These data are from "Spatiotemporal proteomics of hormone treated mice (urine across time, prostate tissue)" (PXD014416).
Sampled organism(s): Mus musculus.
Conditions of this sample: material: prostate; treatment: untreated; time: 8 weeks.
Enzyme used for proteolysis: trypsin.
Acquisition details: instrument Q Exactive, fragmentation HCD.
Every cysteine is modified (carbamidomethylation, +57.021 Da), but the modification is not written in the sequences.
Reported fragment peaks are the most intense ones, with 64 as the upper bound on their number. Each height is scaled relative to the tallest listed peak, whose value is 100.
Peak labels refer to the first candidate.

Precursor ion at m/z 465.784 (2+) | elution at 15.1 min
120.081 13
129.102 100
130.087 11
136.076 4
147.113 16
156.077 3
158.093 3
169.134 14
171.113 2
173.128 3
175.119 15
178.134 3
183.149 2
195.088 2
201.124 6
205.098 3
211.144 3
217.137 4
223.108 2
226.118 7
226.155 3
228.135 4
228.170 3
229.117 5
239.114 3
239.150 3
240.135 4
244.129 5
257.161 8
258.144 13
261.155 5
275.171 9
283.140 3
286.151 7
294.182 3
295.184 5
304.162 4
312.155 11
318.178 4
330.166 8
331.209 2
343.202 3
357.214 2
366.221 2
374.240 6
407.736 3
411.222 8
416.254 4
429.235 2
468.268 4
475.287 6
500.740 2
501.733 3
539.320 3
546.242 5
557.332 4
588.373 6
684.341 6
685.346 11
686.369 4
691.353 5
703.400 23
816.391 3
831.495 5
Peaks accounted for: y1 +K 147.113 | y2 +Q 275.171 | y3 +V 374.240 | y4 +T 475.287 | y5 +L 588.373 | y6 +D 703.400 | y7 +K 831.495 | y7 2+ 416.254 | b2 +VK 228.170 | b3 +D 343.202 | b5 +LT 557.332 | y1-H2O 129.102 | y1-NH3 130.087 | y2-H2O 257.161 | y2-NH3 258.144 | y3-NH3 357.214 | y6-NH3 686.369 | y7-NH3 2+ 407.736 | b2-NH3 211.144 | b5-H2O 539.320 | DLT-H2O internal 312.155 | DLT internal 330.166 | DLTV internal 429.235
Leading candidate: VKDLTVQK [confident]
Molecular formula: C41H75N11O13 | Calculated mass: 929.5546 Da | Matched intensity: 56% | Bonds covered: 7 of 7 | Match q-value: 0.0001 | Protein's organism: Mus musculus | Observed mass: 929.553 Da | Residues the ladder does not order: none